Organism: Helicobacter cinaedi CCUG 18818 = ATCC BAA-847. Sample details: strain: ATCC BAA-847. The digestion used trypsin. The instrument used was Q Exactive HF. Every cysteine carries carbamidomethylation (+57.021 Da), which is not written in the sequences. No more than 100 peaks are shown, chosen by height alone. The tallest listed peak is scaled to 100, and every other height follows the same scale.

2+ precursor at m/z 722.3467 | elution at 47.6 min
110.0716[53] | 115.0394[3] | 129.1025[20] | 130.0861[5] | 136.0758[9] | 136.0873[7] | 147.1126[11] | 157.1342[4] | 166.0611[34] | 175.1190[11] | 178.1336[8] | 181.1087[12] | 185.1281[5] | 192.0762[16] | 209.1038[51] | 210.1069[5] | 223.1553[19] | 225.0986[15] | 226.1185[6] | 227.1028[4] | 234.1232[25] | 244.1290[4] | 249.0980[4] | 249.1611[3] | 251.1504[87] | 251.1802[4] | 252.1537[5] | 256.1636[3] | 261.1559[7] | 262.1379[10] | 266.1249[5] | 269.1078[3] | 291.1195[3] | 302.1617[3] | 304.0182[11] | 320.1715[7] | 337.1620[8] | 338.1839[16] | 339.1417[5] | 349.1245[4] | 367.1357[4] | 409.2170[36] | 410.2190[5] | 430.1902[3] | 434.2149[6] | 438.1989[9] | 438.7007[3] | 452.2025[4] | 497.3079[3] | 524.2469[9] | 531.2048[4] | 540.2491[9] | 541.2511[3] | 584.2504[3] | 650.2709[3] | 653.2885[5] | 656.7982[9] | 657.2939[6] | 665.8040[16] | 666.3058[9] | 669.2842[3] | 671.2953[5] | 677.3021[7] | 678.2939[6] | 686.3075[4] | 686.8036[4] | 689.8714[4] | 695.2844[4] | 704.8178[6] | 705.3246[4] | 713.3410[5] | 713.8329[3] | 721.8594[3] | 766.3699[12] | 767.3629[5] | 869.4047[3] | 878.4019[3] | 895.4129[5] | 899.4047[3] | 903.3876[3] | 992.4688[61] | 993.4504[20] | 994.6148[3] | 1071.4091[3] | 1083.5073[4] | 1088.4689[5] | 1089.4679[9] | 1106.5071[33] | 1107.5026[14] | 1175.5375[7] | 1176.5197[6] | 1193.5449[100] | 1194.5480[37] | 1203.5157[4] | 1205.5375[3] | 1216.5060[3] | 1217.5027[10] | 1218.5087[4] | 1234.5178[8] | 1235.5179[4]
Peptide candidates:
* LHSNPELEDAYR: near certain
Modifications: none; Monoisotopic mass: 1442.6790 Da; Matched intensity: 56%; Cleavages seen: 11 of 11; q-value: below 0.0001; Species: Helicobacter cinaedi; Observed mass: 1442.679 Da
Peak labels:
* 175.12 = y1
* 409.22 = y3
* 524.25 = y4
* 653.29 = y5
* 766.37 = y6
* 895.41 = y7
* 992.47 = y8
* 1193.54 = y10
* 665.80 = y11++
* 251.15 = b2
* 338.18 = b3
* 1106.51 = b10
* 1175.54 = y10-H2O
* 1176.52 = y10-NH3
* 656.80 = y11-H2O++
* 320.17 = b3-H2O
* 434.21 = b4-H2O
* 223.16 = a2
* 713.34 = prec-H2O++
* 713.83 = prec-NH3++
* 225.10 = int HS
* 227.10 = int PE
* 339.14 = int HSN
* 110.07 = imm(H)
* 136.08 = imm(Y)
* 252.15 = b2 13C
* 410.22 = y3 13C
* 657.29 = y11-H2O++ 13C
* 666.31 = y11++ 13C
* 1107.50 = b10 13C
* 1194.55 = y10 13C